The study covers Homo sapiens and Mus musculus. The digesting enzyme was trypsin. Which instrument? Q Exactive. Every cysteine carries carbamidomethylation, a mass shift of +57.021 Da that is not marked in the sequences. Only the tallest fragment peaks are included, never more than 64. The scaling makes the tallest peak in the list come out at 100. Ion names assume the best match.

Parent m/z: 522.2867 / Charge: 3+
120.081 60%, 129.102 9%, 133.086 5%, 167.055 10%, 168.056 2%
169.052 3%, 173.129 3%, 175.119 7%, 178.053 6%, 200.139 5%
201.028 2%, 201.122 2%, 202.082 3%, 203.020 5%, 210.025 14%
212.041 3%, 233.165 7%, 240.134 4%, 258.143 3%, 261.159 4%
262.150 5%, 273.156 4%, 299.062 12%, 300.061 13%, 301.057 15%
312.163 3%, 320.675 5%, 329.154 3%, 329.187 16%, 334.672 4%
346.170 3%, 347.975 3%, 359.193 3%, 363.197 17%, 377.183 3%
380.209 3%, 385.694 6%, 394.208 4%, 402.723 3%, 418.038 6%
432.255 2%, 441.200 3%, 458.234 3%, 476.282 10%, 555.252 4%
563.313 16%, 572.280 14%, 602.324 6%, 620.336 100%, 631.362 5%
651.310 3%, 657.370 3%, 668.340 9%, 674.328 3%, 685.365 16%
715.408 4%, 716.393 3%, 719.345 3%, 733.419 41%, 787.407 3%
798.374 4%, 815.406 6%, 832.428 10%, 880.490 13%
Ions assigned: 175.119 is y1, 262.150 is y2, 363.197 is y3, 476.282 is y4, 563.313 is y5, 620.336 is y6, 733.419 is y7, 880.490 is y8, 202.082 is b2, 458.234 is b4, 572.280 is b5, 685.365 is b6, 832.428 is b7, 346.170 is y3-NH3, 273.156 is y5-H2O++, 602.324 is y6-H2O, 715.408 is y7-H2O, 716.393 is y7-NH3, 312.163 is b3-H2O, 555.252 is b5-NH3, 668.340 is b6-NH3, 334.672 is b6-NH3++, 815.406 is b7-NH3, 657.370 is a6, 173.129 is int. SL-CO, 201.122 is int. SL, 233.165 is int. LF-CO, 240.134 is int. LGS-H2O, 258.143 is int. LGS, 261.159 is int. LF, 359.193 is int. GSLT, 120.081 is imm F
Peptide matches:
* SNKQNLFLGSLTSR	99%
PTMs: none | Molecular formula: C67H113N21O22 | Theoretical neutral mass: 1563.8369 Da | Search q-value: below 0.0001